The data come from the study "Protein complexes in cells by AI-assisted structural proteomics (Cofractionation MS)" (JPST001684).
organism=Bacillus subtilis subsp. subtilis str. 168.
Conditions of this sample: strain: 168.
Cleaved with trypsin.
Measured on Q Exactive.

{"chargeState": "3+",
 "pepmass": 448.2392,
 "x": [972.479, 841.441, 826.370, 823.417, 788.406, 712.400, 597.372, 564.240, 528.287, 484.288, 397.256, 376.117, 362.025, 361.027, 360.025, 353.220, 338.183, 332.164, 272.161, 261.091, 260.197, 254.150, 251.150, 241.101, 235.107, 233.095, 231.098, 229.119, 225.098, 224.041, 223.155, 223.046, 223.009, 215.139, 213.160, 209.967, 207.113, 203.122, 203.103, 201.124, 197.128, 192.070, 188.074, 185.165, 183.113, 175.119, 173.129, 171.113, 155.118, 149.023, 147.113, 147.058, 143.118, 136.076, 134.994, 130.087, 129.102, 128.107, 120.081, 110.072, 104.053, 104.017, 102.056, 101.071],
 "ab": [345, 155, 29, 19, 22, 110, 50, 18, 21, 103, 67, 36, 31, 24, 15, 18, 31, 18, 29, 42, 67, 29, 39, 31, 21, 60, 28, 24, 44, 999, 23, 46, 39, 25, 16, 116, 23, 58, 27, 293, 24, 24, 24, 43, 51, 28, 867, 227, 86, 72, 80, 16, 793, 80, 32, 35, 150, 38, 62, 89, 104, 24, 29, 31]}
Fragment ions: 143.118 [a2]; 972.479 [y8]; 171.113 [b2]; 841.441 [y7]; 129.102 [y1-18]; 712.400 [y6]; 104.053 [M immonium]; 484.288 [y4]; 110.072 [H immonium]; 147.113 [y1]; 260.197 [y2]; 397.256 [y3]; 597.372 [y5]; 376.117 [int. MED]; 130.087 [y1-17]; 338.183 [int. LSH]; 272.161 [b3]; 102.056 [E immonium]; 254.150 [b3-18]; 332.164 [int. TVM]; 353.220 [b4-18]
Proposed peptide: AVTVMEDLSHLK
Chance of being right: 0.99
Mods: none; Monoisotopic mass: 1341.6962 Da; Protein: Methylthioribose kinase (mtnK, O31663); Species: Bacillus subtilis; Measured neutral mass: 1341.696 Da; Residues whose order the peaks leave open: A1-V2